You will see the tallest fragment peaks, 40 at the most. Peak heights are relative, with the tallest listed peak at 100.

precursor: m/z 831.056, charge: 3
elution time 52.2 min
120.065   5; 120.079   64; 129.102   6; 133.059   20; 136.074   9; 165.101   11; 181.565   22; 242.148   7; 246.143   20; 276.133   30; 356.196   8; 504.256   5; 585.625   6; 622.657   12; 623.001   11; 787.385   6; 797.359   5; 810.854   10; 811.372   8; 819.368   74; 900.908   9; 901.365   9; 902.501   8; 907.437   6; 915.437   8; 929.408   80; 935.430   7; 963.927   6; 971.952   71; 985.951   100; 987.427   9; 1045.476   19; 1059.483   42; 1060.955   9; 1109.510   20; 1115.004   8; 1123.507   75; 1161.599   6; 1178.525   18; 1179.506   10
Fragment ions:
mz,ion
133.059,y1+ +N
246.143,y2+ +I
935.430,b8+
1178.525,b11+ +AGD
819.368,b15++
900.908,b16++ +Y
929.408,b17++ +G
985.951,b18++ +I
1059.483,b19++ +F
1123.507,b20++ +Q
1045.476,b10-H2O+
810.854,b15-NH3++
1115.004,b20-NH3++
907.437,a8+
242.148,QI internal
276.133,FQ internal
120.079,imm(F)
136.074,imm(Y)
Putative peptide: NTRATNYNAGDRSTDYGIFQIN
Conf.: highly likely, 90%
Alternative assignments: none in contention
Chemical formula: C105H159N33O38 | Calculated monoisotopic mass: 2490.1524 Da | Bonds covered: 9 of 21 | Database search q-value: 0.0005 | Measured neutral mass: 2490.146 Da | Residues the ladder does not order: N1-N8, A9-D11, R12-D15

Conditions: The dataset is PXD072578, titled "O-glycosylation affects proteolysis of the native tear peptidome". The sample analysed here came from Homo sapiens. Conditions of this sample: material: tear fluid; extract: endogenous peptides (10 kDa filtrate). No protease was added before measurement. Setup: Orbitrap Eclipse, HCD.